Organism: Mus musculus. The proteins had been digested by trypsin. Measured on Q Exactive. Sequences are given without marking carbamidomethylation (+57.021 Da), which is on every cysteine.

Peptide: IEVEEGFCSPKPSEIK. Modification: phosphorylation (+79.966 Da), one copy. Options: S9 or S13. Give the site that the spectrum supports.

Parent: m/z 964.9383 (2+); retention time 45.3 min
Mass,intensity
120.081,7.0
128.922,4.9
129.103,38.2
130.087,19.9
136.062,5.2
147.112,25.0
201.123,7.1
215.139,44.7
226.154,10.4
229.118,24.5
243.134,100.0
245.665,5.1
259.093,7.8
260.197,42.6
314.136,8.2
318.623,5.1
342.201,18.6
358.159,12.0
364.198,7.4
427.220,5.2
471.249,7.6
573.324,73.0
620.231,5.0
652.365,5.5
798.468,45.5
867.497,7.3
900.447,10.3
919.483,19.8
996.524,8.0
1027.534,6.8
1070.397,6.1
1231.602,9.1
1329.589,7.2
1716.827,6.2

The signal assigned to y5 at 573.324 and y7 at 798.468 is compatible with S9 and not with S13. Answer: S9 (IEVEEGFCS[Phospho]PKPSEIK).

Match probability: 99%
Annotated peaks:
b2: 243.134
y5: 573.324
y7: 798.468
a2: 215.139
y2: 260.197
y1-H2O: 129.103
y1: 147.112
EV internal: 229.118
y1-NH3: 130.087
b3: 342.201
EVE internal: 358.159
PK internal: 226.154
y11-H3PO4: 1231.602
PSE internal: 314.136
EE internal: 259.093
b4: 471.249
y8-H3PO4: 867.497
y11: 1329.589
EV-CO internal: 201.123
immonium F: 120.081
y9-H3PO4: 1027.534
PKPSEI internal: 652.365
PSEI internal: 427.220